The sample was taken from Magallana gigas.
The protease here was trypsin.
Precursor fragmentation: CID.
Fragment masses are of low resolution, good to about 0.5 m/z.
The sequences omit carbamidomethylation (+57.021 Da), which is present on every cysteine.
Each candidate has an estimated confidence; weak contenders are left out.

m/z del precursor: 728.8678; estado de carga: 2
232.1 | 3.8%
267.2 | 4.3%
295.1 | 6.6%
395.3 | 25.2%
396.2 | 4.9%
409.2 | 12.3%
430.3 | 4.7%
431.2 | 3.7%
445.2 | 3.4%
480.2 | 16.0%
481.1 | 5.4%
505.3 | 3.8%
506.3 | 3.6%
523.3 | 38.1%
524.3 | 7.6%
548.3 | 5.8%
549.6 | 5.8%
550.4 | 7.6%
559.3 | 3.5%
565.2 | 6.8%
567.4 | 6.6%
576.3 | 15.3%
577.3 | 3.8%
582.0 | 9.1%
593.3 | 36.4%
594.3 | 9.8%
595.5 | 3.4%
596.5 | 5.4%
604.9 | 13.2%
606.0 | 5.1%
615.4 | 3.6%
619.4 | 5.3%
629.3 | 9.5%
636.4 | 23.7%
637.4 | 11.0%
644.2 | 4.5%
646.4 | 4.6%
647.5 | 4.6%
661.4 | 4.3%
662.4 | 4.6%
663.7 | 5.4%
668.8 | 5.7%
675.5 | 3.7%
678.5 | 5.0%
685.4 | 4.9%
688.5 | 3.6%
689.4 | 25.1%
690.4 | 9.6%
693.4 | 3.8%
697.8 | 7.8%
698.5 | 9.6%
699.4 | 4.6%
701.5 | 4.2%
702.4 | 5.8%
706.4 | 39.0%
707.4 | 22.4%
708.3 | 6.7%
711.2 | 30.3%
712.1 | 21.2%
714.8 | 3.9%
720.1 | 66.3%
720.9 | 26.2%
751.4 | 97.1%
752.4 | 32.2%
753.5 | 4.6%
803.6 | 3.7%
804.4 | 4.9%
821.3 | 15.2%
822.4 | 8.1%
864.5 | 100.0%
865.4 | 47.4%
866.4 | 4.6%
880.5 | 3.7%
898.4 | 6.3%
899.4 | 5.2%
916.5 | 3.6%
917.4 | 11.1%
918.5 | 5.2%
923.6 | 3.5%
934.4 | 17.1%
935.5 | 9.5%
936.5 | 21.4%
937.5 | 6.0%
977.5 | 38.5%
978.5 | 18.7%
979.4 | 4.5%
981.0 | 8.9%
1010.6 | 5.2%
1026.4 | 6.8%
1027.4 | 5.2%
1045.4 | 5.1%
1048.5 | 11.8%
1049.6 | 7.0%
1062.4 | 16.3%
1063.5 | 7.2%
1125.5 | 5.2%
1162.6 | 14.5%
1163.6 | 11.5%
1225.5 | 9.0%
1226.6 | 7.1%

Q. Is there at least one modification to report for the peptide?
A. No modification to report.

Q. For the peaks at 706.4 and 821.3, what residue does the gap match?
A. The spacing comes out at 114.9. That corresponds to aspartate (D), residue mass 115.0.

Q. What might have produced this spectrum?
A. MYNALLDIQYGR
Chance of being right: 99%

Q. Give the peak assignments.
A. 232.1 y_2 | 395.3 y_3 | 523.3 y_4 | 636.4 y_5 | 751.4 y_6 | 864.5 y_7 | 977.5 y_8 | 1048.5 y_9 | 1162.6 y_10 | 582.0 y_10 2+ | 295.1 b_2 | 409.2 b_3 | 480.2 b_4 | 593.3 b_5 | 706.4 b_6 | 821.3 b_7 | 934.4 b_8 | 1062.4 b_9 | 1225.5 b_10 | 505.3 y_4-H2O | 619.4 y_5-NH3 | 576.3 b_5-NH3 | 689.4 b_6-NH3 | 804.4 b_7-NH3 | 916.5 b_8-H2O | 917.4 b_8-NH3 | 1045.4 b_9-NH3 | 267.2 a_2 | 565.2 a_5 | 720.1 precursor-H2O 2+ | 396.2 y_3 M+1 | 481.1 b_4 M+1 | 524.3 y_4 M+1 | 577.3 b_5-NH3 M+1 | 594.3 b_5 M+1 | 637.4 y_5 M+1 | 690.4 b_6-NH3 M+1 | 707.4 b_6 M+1 | 752.4 y_6 M+1 | 822.4 b_7 M+1 | 865.4 y_7 M+1 | 918.5 b_8-NH3 M+1 | 935.5 b_8 M+1 | 978.5 y_8 M+1 | 1049.6 y_9 M+1 | 1063.5 b_9 M+1 | 1163.6 y_10 M+1 | 1226.6 b_10 M+1

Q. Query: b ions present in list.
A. b2, b3, b4, b5, b6, b7, b8, b9 and b10.